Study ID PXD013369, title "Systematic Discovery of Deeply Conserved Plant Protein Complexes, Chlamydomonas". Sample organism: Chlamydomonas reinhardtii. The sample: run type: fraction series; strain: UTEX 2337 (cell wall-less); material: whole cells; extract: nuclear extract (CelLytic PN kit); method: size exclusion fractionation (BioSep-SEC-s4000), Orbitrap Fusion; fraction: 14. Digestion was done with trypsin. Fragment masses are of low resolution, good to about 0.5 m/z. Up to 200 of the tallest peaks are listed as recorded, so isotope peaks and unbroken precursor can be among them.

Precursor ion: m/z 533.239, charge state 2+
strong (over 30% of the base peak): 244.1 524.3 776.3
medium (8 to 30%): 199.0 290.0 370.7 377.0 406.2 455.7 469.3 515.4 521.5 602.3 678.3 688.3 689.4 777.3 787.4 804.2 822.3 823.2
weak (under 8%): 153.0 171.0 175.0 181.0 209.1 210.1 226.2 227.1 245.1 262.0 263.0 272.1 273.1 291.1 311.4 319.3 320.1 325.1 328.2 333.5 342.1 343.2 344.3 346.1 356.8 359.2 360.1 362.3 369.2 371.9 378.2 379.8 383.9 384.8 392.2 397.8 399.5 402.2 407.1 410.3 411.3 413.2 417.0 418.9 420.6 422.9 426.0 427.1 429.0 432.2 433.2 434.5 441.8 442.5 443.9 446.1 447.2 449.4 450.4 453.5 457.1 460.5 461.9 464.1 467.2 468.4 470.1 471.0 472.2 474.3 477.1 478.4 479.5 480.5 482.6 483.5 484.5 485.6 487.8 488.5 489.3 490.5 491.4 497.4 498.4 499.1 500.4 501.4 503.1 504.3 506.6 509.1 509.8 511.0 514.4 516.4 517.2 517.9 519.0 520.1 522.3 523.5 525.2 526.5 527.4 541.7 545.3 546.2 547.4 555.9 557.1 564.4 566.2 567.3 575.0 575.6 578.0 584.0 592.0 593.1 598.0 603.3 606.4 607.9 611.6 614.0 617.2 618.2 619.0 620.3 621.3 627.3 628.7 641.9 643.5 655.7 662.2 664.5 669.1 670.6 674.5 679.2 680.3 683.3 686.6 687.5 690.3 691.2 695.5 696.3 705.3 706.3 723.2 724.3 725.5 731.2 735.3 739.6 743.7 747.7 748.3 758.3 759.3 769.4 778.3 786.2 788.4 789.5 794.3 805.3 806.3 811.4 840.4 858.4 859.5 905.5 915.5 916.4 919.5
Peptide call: C[+57.0215]ESSGAMVPK
How sure: very strong
Mods: carbamidomethylation on C1
Elemental formula: C42H72N12O16S2
Calculated mass: 1064.4631 Da
Explained intensity: 47%
Bonds covered: 7 of 9
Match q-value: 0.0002
From protein: 40S ribosomal protein S26 (CHLRE_16g682300v5, A0A2K3CV04)
Organism: Chlamydomonas reinhardtii
Measured neutral mass: 1064.463 Da
Order taken from the database: C1-E2, P9-K10
Fragment ions: 244.1 y2, 262.0 a2, 290.0 b2, 343.2 y3, 377.0 b3, 378.2 b3 M+1, 446.1 b4-H2O, 464.1 b4, 474.3 y4, 503.1 b5-H2O, 524.3 p-H2O++, 545.3 y5, 602.3 y6, 603.3 y6 M+1, 689.4 y7, 690.3 y7 M+1, 723.2 b7, 724.3 b7 M+1, 776.3 y8, 777.3 y8 M+1, 794.3 a8, 804.2 b8-H2O, 822.3 b8, 823.2 b8 M+1